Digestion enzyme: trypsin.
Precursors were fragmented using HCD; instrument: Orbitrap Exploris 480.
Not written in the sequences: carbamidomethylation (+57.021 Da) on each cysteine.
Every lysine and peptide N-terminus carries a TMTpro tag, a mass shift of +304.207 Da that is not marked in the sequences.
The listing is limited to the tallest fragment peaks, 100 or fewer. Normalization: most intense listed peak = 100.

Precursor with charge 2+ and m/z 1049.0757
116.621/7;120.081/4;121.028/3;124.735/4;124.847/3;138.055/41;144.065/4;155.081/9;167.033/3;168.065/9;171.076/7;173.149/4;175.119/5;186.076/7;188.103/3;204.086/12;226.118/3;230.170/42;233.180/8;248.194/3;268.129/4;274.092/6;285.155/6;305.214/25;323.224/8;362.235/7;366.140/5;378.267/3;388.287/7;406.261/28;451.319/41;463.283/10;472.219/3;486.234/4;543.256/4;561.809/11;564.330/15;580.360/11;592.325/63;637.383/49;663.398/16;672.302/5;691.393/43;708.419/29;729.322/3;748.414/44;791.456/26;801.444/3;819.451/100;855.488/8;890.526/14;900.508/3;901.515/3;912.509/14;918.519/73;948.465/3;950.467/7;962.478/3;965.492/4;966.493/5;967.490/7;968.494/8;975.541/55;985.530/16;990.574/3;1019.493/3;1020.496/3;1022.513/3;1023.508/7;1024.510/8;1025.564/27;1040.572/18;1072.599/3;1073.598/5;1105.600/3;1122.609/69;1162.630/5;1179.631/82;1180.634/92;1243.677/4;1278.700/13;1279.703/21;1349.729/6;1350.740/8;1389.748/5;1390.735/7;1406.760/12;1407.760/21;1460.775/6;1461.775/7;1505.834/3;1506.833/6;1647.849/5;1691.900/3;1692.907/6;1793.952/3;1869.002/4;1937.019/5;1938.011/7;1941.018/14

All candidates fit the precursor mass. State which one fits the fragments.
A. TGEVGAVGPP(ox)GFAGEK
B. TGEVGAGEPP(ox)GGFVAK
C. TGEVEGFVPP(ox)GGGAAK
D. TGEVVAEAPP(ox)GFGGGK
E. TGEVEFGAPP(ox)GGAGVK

A; TGEVGAVGPP(ox)GFAGEK.

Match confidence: probable
Identified fragments: 120.081 immonium F, 155.081 internal GP, 171.076 internal P(ox)G, 268.129 internal GPP(ox), 285.155 internal GAVG, 305.214 intact tag, 378.267 a1, 406.261 b1, 451.319 y1, 463.283 b2, 486.234 internal PP(ox)GFA, 543.256 internal PP(ox)GFAG, 561.809 y8(2+), 564.330 a3, 580.360 y2, 592.325 b3, 637.383 y3, 663.398 a4, 691.393 b4, 708.419 y4, 748.414 b5, 791.456 a6, 801.444 b6-H2O, 819.451 b6, 855.488 y5, 890.526 a7, 900.508 b7-H2O, 901.515 b7-H2O iso1, 912.509 y6, 918.519 b7, 975.541 b8, 1025.564 y7, 1040.572 p-NH3(2+), 1072.599 b9, 1122.609 y8, 1179.631 y9, 1180.634 y9 iso1, 1278.700 y10, 1349.729 y11, 1350.740 y11 iso1, 1406.760 y12, 1460.775 b13, 1461.775 b13 iso1, 1505.834 y13, 1691.900 y15